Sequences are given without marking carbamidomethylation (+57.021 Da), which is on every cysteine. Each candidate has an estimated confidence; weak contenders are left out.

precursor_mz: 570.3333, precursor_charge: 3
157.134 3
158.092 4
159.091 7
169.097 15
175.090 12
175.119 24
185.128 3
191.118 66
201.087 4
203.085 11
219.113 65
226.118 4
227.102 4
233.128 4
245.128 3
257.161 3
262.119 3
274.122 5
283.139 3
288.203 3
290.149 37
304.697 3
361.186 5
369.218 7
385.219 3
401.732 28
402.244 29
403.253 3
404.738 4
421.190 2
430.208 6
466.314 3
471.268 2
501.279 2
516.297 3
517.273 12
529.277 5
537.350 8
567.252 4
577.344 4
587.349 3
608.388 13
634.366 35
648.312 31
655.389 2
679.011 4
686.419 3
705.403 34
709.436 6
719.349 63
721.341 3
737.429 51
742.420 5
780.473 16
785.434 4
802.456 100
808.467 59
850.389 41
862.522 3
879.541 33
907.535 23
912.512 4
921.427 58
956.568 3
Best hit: RPLVAAEAVPAGGFVVR (almost certain)
Formula: C78H129N23O20 | Error: -0.2 ppm | Intensity explained: 50% | Cleavages seen: 10 of 16 | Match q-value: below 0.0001 | Source protein: serine-type D-Ala-D-Ala carboxypeptidase (SPO2739, Q5LPW0) | Protein positions: 352-368 | Protein's organism: Ruegeria pomeroyi
Peak identities: 158.092 [y_1-NH3] | 169.097 [int(PA)] | 175.119 [y_1] | 201.087 [int(AE)] | 226.118 [int(PAG)] | 257.161 [y_2-NH3] | 262.119 [int(GGF)] | 283.139 [int(PAGG)] | 304.697 [b_6++] | 361.186 [int(GGFV)] | 369.218 [b_7++] | 401.732 [y_8++] | 404.738 [b_8++] | 430.208 [int(PAGGF)] | 466.314 [b_4] | 529.277 [int(PAGGFV)] | 537.350 [b_5] | 577.344 [y_5] | 608.388 [b_6] | 634.366 [y_6] | 705.403 [y_7] | 709.436 [a_7] | 737.429 [b_7] | 780.473 [a_8] | 785.434 [y_8-NH3] | 802.456 [y_8] | 808.467 [b_8] | 879.541 [a_9] | 907.535 [b_9]
Further peaks fit a co-eluting peptide: HLSNDVEPEVVEALR (3+, m/z 569.63): 288.203 [y_2] | 567.252 [b_5] | 587.349 [y_5] | 686.419 [y_6] | 912.512 [y_8]

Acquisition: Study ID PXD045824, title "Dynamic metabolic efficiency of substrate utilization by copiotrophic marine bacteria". The study covers Alteromonas macleodii and Ruegeria pomeroyi DSS-3. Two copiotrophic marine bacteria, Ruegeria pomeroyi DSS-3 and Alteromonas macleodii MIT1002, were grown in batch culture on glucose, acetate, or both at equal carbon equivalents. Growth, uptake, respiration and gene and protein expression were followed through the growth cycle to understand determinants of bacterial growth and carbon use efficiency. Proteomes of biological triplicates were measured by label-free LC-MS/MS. Experimental condition: strain: DSS-3; material: cells; medium: glucose + acetate. The digestion used trypsin. Measured on Orbitrap Fusion.